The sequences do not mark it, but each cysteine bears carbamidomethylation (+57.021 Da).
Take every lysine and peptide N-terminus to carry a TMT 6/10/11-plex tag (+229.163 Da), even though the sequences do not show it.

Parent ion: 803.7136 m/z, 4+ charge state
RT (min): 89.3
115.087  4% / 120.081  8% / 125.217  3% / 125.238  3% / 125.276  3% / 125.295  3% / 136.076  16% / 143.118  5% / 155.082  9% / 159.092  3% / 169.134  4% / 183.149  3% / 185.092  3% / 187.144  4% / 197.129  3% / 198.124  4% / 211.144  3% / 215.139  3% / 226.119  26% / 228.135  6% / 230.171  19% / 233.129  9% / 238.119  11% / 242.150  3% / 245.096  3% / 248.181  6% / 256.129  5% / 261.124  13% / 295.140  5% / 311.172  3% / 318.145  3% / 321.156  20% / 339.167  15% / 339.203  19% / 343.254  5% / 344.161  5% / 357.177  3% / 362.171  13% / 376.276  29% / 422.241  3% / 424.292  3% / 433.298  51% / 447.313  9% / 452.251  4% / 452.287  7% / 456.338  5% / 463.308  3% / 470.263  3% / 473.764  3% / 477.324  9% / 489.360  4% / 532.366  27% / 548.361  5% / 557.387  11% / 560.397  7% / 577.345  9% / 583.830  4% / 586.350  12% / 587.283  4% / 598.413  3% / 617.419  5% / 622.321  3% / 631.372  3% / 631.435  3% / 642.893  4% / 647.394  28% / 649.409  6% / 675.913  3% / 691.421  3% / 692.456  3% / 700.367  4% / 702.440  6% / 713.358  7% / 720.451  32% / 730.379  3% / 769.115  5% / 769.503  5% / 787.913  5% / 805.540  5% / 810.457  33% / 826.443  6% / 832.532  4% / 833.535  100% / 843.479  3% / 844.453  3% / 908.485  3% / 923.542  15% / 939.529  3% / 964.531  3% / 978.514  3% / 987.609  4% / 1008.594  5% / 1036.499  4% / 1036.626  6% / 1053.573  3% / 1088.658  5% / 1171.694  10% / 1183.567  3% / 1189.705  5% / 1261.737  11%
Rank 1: LLTYLPGTTISTVPYTPQLLYDVGK
Probability correct: 0.99
Competing matches: none
Modified residues: only the fixed ones
Theoretical neutral mass: 3210.8197 Da
Mass error: +1.7 ppm
Explained intensity: 69%
Backbone bonds with an ion: 16 of 24
Protein match: Hydroxylysine kinase (hykk.2, A0A8C4ZGC2)
Residues: 129-153
Taxon: Gadus morhua
Neutral mass: 3210.825 Da
Identified fragments: 376.276 y1; 433.298 y2; 532.366 y3; 647.394 y4; 810.457 y5; 923.542 y6; 1036.626 y7; 1261.737 y9; 631.372 y9 2+; 343.254 b1; 456.338 b2; 557.387 b3; 720.451 b4; 833.535 b5; 987.609 b7; 1088.658 b8; 1189.705 b9; 702.440 b4-H2O; 1171.694 b9-H2O; 692.456 a4; 805.540 a5; 155.082 internal PG; 169.134 internal VP-CO; 183.149 internal LP-CO; 187.144 internal LT-CO; 197.129 internal VP; 198.124 internal PQ-CO; 211.144 internal LP; 215.139 internal LT; 226.119 internal PQ; 233.129 internal PY-CO; 238.119 internal PGT-H2O; 242.150 internal QL; 256.129 internal PGT; 261.124 internal PY; 339.203 internal PQL; 344.161 internal PYT-H2O; 357.177 internal PGTT; 362.171 internal PYT; 452.287 internal PQLL; 470.263 internal PGTTI; 587.283 internal PYTPQ; 700.367 internal PYTPQL; 730.379 internal PQLLYD; 136.076 immonium Y; 230.171 cleaved tag

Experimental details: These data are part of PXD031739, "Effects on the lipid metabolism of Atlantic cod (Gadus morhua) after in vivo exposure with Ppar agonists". In terms of species, the sample is from Gadus morhua. Sample details: material: liver. enzyme=trypsin. Fragment spectra were generated by HCD and measured on Q Exactive.